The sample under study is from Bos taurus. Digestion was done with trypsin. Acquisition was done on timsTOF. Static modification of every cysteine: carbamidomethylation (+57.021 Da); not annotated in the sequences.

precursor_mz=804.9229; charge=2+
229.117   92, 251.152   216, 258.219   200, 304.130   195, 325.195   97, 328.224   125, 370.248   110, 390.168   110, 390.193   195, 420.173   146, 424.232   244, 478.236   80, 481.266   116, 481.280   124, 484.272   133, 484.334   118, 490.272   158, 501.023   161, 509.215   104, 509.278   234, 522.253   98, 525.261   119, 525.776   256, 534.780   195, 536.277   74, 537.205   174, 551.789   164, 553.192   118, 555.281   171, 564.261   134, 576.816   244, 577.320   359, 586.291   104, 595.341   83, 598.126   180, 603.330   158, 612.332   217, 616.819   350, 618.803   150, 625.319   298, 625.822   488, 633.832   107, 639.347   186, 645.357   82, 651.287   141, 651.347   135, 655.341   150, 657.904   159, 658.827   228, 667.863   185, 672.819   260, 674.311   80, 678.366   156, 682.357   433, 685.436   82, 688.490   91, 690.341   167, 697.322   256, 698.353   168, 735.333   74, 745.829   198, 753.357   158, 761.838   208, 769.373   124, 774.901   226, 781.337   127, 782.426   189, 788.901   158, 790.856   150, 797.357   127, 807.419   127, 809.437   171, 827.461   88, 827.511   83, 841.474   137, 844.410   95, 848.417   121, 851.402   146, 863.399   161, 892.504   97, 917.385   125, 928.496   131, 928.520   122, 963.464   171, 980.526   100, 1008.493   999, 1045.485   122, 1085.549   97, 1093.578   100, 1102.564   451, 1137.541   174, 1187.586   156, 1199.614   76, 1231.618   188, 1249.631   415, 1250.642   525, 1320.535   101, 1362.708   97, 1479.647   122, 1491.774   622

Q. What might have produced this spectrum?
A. {"IQKPVSSTSSSFLEV": "99%"}

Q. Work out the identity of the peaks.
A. 370.248 (b3); 841.474 (b8); 928.520 (b9); 1102.564 (b11); 551.789 (b11 2+); 1249.631 (b12); 625.319 (b12 2+); 1362.708 (b13); 1491.774 (b14); 229.117 (y2-H2O); 851.402 (y8-H2O); 1085.549 (b11-NH3); 1231.618 (b12-H2O); 616.819 (b12-NH3 2+); 1250.642 (b12 13C)